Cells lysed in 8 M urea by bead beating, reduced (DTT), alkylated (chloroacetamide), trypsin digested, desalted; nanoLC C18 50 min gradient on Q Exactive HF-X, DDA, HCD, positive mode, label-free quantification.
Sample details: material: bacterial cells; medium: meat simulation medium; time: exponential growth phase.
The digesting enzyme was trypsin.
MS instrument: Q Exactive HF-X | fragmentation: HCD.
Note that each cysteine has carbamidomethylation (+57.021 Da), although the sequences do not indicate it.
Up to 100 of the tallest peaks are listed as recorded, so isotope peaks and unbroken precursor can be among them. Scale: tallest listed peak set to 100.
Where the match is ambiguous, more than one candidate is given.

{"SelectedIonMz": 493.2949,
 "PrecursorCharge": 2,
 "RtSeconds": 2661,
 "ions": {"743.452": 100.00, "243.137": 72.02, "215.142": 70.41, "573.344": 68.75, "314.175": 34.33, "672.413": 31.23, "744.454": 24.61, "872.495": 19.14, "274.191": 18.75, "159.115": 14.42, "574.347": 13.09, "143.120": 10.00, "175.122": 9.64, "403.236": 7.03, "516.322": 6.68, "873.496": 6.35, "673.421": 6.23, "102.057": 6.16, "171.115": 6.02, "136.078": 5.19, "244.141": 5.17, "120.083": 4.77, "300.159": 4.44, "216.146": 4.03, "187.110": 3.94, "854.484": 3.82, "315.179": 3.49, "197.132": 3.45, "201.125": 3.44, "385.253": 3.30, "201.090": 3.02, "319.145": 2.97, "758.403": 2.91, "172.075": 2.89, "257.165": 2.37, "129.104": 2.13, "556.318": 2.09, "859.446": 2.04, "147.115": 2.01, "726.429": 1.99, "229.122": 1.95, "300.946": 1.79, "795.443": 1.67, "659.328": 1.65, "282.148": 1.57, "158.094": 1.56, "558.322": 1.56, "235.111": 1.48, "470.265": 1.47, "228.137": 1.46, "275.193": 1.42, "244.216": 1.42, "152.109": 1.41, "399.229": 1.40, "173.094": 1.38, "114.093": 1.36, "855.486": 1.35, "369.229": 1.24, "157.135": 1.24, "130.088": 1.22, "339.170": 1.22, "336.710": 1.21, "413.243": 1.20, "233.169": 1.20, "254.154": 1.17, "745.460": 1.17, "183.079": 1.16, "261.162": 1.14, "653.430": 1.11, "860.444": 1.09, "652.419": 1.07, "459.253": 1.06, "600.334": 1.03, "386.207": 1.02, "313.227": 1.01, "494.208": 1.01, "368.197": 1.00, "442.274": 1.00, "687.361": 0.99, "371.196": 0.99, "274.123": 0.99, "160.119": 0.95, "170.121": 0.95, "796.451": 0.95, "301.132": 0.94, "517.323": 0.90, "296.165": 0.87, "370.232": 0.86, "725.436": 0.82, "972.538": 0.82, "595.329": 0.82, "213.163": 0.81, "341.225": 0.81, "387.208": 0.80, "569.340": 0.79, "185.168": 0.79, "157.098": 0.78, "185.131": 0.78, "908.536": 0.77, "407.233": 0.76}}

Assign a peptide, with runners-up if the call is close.
LEAVGLEVR
Confidence: 99%

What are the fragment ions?
102.057  imm. E
129.104  VG-CO internal
143.120  AV-CO internal
157.098  VG internal
158.094  y1-NH3
171.115  AV internal
173.094  EA-CO internal
175.122  y1
183.079  EA-H2O internal
201.090  EA internal
215.142  a2
216.146  a2 isotope
228.137  AVG internal
243.137  b2
244.141  b2 isotope
257.165  y2-NH3
274.191  y2
275.193  y2 isotope
296.165  b3-H2O
314.175  b3
315.179  b3 isotope
336.710  y6++
341.225  AVGL internal
386.207  y3-NH3
399.229  VGLE internal
403.236  y3
413.243  b4
442.274  a5
470.265  b5
516.322  y4
517.323  y4 isotope
556.318  y5-NH3
573.344  y5
574.347  y5 isotope
672.413  y6
673.421  y6 isotope
725.436  y7-H2O
726.429  y7-NH3
743.452  y7
744.454  y7 isotope
745.460  y7 2nd isotope
854.484  y8-H2O
855.486  y8-H2O isotope
872.495  y8
873.496  y8 isotope
Likely interfering peptide: DLAEVFHR [z=2] - b2 229.122, b3 300.159, y3 459.253, y4 558.322, y6 758.403